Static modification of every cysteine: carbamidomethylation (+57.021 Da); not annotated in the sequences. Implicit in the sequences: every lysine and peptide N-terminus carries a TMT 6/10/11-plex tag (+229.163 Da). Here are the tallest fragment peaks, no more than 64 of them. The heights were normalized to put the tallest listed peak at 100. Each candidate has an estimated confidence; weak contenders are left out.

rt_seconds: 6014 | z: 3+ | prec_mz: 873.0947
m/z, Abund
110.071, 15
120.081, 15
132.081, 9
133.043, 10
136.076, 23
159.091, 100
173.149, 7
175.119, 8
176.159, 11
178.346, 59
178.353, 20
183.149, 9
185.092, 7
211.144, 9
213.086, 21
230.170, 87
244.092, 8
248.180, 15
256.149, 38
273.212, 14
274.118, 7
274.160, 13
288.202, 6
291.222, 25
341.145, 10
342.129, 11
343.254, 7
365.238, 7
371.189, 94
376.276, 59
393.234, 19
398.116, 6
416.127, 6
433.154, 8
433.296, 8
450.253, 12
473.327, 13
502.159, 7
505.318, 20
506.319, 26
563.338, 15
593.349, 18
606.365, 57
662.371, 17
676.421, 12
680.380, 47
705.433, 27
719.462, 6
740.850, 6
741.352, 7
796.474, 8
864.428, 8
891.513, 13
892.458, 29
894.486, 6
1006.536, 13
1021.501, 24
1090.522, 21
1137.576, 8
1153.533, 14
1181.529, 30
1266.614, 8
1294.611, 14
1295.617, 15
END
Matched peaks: y1 +K (376.276), y2 +E (505.318), y3 +T (606.365), y4 +V (705.433), y5 +W (891.513), y6 +D (1006.536), y7 +M (1137.576), b1 +Y (393.234), b2 +I (506.319), b3 +S (593.349), b4 +S (680.380), b6 +PD (892.458), b7 +E (1021.501), b8 +C (1181.529), b9 +L (1294.611), b4-H2O (662.371), a1 (365.238), a8 (1153.533), a9 (1266.614), internal-SP (185.092), internal-PD (213.086), internal-PDE (342.129), internal-WMD (433.154), internal-PDEC (502.159), imm C(cam) (133.043), imm Y (136.076), imm W (159.091), intact tag (230.170), b9 isotope (1295.617)
Candidates:
#1 YISSPDECLWMDWVTEK [high, 99%]
Modifications: only the fixed ones
Calculated mass: 2616.2646 Da
Precursor error: -0.9 ppm
Matched intensity: 58%
Bond coverage: 15 of 16
Observed mass: 2616.262 Da
Termini: one end was not made by the enzyme
Stretches of unproven order: P5-D6

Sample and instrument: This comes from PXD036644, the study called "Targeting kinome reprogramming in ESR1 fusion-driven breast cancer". The study's record names Homo sapiens and Mus musculus. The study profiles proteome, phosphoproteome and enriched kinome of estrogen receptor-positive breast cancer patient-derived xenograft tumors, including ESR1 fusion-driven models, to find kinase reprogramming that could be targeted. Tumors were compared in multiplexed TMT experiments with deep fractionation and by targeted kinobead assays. Sample conditions: material: patient-derived xenograft tumor; clinical group: ER-positive breast cancer; fraction: 04. Enzyme: trypsin. Acquired on LTQ Orbitrap with HCD.